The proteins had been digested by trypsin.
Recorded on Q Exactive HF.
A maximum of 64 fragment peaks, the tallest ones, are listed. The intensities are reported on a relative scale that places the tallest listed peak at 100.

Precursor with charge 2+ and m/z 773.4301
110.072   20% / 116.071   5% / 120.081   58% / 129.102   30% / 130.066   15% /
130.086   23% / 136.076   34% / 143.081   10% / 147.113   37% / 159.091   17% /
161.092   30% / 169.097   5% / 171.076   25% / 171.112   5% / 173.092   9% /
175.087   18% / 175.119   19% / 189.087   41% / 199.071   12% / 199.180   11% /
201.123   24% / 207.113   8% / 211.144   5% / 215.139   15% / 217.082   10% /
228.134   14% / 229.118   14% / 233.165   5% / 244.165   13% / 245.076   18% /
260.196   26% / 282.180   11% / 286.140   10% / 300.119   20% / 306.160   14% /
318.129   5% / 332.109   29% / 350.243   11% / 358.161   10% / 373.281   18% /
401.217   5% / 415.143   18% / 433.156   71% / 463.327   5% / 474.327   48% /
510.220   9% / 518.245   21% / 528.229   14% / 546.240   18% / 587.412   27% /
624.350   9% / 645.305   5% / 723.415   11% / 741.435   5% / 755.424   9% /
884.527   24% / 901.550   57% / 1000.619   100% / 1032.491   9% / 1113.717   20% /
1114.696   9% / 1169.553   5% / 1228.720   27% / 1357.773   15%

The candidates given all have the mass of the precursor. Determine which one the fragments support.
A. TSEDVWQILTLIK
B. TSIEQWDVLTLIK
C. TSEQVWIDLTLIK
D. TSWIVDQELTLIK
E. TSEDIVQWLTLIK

Chosen: E (TSEDIVQWLTLIK).

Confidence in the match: very strong, 99%
Peak assignments:
y1: 147.113
y2: 260.196
y3: 373.281
y4: 474.327
y5: 587.412
y7: 901.550
y8: 1000.619
y10: 1228.720
y11: 1357.773
b2: 189.087
b3: 318.129
b4: 433.156
b5: 546.240
b6: 645.305
y1-H2O: 129.102
y1-NH3: 130.086
y7-NH3: 884.527
b2-H2O: 171.076
b3-H2O: 300.119
b4-H2O: 415.143
b5-H2O: 528.229
a2: 161.092
a5: 518.245
int(SE-H2O): 199.071
int(DI-CO): 201.123
int(LT): 215.139
int(SE): 217.082
int(VQ): 228.134
int(DI): 229.118
int(ED): 245.076
int(SED): 332.109
int(EDI): 358.161
int(WLT): 401.217
Imm-W: 159.091